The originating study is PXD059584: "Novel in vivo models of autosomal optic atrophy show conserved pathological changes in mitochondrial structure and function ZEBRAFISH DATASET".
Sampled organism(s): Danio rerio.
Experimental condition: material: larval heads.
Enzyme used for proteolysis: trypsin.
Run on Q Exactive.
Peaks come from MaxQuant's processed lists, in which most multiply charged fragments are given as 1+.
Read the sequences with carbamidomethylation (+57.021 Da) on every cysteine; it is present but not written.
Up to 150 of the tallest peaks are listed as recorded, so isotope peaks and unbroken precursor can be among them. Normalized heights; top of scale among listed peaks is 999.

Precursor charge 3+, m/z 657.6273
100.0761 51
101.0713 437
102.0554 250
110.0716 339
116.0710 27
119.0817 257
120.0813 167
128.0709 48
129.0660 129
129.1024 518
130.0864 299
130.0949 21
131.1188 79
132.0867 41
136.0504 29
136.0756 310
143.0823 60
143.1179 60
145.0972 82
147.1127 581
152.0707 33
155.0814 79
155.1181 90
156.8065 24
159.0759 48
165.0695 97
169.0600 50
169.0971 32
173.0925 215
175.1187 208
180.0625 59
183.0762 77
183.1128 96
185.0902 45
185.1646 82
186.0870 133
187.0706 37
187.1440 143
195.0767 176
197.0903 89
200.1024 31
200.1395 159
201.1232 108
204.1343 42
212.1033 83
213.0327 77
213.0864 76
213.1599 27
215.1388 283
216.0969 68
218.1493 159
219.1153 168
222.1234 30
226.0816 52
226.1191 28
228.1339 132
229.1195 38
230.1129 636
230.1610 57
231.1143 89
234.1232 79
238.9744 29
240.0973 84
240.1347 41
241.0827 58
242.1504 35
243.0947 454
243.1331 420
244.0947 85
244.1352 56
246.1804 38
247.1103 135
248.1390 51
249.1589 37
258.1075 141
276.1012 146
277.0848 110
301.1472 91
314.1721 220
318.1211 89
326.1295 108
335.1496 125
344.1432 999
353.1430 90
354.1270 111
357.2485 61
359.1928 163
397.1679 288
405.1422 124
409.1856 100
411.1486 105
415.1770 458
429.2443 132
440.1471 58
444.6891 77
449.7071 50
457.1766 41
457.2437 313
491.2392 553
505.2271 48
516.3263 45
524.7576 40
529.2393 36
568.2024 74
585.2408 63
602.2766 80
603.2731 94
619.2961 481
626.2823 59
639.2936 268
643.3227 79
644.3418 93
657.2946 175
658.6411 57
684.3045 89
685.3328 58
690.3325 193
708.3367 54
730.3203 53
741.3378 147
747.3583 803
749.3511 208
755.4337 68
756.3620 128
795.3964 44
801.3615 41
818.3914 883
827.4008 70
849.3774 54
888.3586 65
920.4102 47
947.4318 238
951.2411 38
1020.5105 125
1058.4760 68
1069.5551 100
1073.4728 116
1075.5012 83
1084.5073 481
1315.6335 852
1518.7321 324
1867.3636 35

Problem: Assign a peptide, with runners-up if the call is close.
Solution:
* TQNIYEM(ox)QEAGAQGVCR [99%]

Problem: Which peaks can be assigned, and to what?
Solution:
m/z 101.07: imm(Q)
m/z 102.06: imm(E)
m/z 136.08: imm(Y)
m/z 175.12: y1
m/z 200.10: int. AGA
m/z 212.10: b2-H2O
m/z 213.09: b2-NH3
m/z 230.11: b2
m/z 231.11: b2 iso1
m/z 240.10: int. EAG-H2O
m/z 258.11: int. EAG
m/z 318.12: y2-NH3
m/z 335.15: y2
m/z 405.14: int. EM(ox)Q
m/z 429.24: a4
m/z 440.15: int. YEM(ox)
m/z 457.24: b4
m/z 491.24: y4
m/z 529.24: y10-H2O^2
m/z 568.20: int. YEM(ox)Q
m/z 602.28: y5-NH3
m/z 603.27: b5-NH3
m/z 619.30: y5
m/z 690.33: y6
m/z 730.32: y7-NH3
m/z 747.36: y7
m/z 749.35: b6
m/z 801.36: y8-NH3
m/z 818.39: y8
m/z 947.43: y9
m/z 1058.48: y10-NH3
m/z 1075.50: y10

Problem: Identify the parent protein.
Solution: Vitellogenin 1 (vtg1, Q1LWN2), residues 147 to 163; number of other genes with the same peptide: 2.

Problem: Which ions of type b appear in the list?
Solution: b2, b4 and b6.

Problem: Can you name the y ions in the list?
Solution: y1, y2, y4, y5, y6, y7, y8, y9 and y10.

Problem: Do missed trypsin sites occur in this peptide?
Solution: No.